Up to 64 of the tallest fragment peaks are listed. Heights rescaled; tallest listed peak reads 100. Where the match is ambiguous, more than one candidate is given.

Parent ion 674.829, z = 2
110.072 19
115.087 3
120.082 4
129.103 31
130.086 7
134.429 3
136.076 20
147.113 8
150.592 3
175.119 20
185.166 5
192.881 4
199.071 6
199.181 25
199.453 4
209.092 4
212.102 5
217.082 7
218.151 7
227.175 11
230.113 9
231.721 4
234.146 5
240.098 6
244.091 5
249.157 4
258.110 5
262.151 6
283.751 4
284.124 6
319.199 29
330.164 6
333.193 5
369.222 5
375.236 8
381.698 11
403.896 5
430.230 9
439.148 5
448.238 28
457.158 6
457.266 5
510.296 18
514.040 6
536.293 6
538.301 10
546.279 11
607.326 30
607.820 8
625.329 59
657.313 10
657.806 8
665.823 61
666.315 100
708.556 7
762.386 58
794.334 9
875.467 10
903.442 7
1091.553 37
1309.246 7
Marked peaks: 175.119 y1; 262.151 y2; 375.236 y3; 538.301 y4; 625.329 y5; 762.386 y6; 381.698 y6²⁺; 875.467 y7; 1091.553 y9; 546.279 y9²⁺; 258.110 b2; 607.326 y5-H2O; 240.098 b2-H2O; 457.158 b4-NH3; 794.334 b7-NH3; 230.113 a2; 665.823 parent-H2O²⁺; 666.315 parent-NH3²⁺; 199.071 int. ES-H2O; 217.082 int. ES; 330.164 int. SEL; 110.072 imm H; 136.076 imm Y
Peptide matches:
1. QESELHSYLSR - confident, 99%
Chemical formula: C57H89N17O21 | Monoisotopic mass: 1347.6419 Da | Bonds covered: 8 of 10 | Protein match: E3 ubiquitin-protein ligase CHIP (STUB1, Q9UNE7) | Organism: Homo sapiens

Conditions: The sample was obtained from Homo sapiens. The fragments were produced by HCD.